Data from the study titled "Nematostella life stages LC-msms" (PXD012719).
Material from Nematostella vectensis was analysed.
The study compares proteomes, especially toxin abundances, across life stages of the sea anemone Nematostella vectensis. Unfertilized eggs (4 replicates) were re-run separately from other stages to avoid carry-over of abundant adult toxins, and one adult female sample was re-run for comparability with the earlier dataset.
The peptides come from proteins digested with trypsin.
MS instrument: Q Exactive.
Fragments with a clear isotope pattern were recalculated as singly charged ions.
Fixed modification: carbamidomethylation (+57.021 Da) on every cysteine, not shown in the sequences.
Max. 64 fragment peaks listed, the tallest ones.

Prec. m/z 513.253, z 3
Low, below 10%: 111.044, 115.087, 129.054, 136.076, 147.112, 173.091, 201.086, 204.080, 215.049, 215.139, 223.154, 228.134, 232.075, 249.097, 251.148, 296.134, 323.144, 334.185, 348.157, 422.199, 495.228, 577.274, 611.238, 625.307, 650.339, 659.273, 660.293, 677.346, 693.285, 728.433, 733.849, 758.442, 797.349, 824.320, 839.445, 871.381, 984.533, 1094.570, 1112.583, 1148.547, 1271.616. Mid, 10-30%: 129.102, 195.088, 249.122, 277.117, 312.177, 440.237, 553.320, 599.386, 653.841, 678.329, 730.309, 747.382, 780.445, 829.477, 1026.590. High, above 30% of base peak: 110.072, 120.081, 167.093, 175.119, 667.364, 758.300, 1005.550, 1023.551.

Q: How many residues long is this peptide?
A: It contains 13 residues.

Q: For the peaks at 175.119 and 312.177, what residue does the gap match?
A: The gap comes to 137.058. The residue that fits is histidine (H), residue mass 137.059.

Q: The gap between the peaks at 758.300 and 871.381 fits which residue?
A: Here the gap is 113.081, a match for leucine or isoleucine (L/I) with its residue mass of 113.084.

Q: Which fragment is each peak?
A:
m/z 667.364: y5+
m/z 758.300: b7+
m/z 175.119: y1+
m/z 120.081: Imm-F
m/z 110.072: Imm-H
m/z 440.237: y3+
m/z 730.309: a7+
m/z 553.320: y4+
m/z 312.177: y2+
m/z 780.445: y6+
m/z 653.841: y11++
m/z 871.381: b8+
m/z 232.075: b2+
m/z 984.533: y8+
m/z 611.238: b6+
m/z 204.080: a2+
m/z 650.339: y5-NH3+
m/z 334.185: y5++
m/z 733.849: y12++
m/z 1112.583: y9+
m/z 323.144: int GHQ

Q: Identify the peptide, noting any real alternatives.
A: ACGHQGFINLQHR - 0.99

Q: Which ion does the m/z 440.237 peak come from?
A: m/z 440.237 is y3+: the last 3 residues (QHR), charge 1+.